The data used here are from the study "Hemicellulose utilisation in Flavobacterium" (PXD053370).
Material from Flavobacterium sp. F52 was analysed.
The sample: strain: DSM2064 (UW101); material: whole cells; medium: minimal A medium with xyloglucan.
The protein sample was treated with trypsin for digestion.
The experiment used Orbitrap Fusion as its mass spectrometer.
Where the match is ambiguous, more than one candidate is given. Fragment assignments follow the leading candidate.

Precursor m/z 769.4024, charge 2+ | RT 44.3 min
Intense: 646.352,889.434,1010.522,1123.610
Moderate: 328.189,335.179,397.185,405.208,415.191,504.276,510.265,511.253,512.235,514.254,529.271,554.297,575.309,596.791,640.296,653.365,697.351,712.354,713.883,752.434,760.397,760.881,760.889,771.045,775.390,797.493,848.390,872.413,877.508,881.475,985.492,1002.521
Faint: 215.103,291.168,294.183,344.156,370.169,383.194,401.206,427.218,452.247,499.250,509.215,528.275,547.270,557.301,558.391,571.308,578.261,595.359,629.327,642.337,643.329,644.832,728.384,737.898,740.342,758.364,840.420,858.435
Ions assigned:
294.18  y2
554.30  y4
653.37  y5
752.43  y6
881.48  y7
1010.52  y8
1123.61  y9
344.16  b4
415.19  b5
528.28  b6
397.19  b5-H2O
510.27  b6-H2O
511.25  b6-NH3
640.30  b7-NH3
760.40  parent-H2O 2+
760.89  parent-NH3 2+
Suggested sequence: AGNTALEEVVM(ox)IFK
Probability correct: 99%
PTMs: oxidation on M11 | Chemical formula: C68H112N16O22S | Calculated mass: 1536.7858 Da | Error: +2.9 ppm | Matched intensity: 33% | Bonds covered: 8 of 13 | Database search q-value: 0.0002 | Precursor neutral mass: 1536.790 Da
Likely interfering peptide: VDLLDATEYATILNEAAVNSGK [z=3] - b2 215.10, y4 405.21, y5 504.28, y6 575.31, y7 646.35, y8 775.39, y9 889.43, y10 1002.52